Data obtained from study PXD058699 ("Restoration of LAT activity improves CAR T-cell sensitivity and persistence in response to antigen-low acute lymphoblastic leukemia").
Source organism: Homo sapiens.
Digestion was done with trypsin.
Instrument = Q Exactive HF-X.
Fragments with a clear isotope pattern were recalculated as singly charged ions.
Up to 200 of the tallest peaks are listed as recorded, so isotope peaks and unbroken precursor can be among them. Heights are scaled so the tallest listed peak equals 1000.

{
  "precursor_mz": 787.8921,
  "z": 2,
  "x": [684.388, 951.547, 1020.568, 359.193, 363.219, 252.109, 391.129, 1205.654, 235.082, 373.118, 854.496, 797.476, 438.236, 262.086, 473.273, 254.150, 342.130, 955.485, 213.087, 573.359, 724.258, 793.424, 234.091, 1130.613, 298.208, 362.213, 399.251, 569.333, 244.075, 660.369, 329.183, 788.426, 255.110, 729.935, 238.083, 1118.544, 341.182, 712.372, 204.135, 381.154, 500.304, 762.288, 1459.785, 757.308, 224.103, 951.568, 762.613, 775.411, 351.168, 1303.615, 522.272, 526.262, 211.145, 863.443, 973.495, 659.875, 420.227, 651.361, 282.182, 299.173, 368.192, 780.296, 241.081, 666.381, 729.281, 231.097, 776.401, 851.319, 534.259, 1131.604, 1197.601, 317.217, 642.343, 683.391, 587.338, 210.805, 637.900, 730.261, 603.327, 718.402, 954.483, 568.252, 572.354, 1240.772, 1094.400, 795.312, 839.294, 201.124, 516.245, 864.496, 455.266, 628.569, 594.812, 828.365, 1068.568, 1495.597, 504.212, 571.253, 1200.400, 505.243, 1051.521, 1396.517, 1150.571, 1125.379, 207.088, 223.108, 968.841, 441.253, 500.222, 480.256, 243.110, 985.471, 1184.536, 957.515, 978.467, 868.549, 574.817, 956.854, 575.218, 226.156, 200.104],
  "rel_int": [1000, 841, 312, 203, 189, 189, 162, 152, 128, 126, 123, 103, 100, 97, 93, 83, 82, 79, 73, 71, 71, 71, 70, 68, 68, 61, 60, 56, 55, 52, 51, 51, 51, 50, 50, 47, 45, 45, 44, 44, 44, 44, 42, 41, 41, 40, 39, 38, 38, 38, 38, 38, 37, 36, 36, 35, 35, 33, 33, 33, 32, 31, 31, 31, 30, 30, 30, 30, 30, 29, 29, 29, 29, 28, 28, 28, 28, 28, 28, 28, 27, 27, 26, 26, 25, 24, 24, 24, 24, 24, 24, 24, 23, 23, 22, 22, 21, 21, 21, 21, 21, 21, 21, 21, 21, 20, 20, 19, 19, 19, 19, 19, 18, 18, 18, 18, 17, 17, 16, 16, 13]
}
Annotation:
- 298.21: y2
- 399.25: y3
- 500.30: y4
- 587.34: y5
- 684.39: y6
- 797.48: y7
- 854.50: y8
- 951.55: y9
- 1118.54: y10
- 1303.62: y12
- 329.18: b4
- 569.33: y5-H2O
- 666.38: y6-H2O
- 1020.57: y10-H3PO4
- 574.82: y11-H3PO4²⁺
- 1205.65: y12-H3PO4
- 603.33: y12-H3PO4²⁺
- 659.88: y13-H3PO4²⁺
- 254.15: b3-H2O
- 526.26: b6-H3PO4
- 793.42: b9-H3PO4
- 201.12: SI internal
- 211.15: LP internal
- 299.17: IGQ internal
- 534.26: PSTTF internal
Matches:
1. ASIGQS(ph)PGLPSTTFK(+4) (confidence 99%)
Mods: phosphorylation on S6 and a SILAC label on K15 | Share of listed intensity explained: 44% | Protein: Regulation of nuclear pre-mRNA domain-containing protein 2 (RPRD2, Q5VT52) | Residues: 609-623 | Organism: Homo sapiens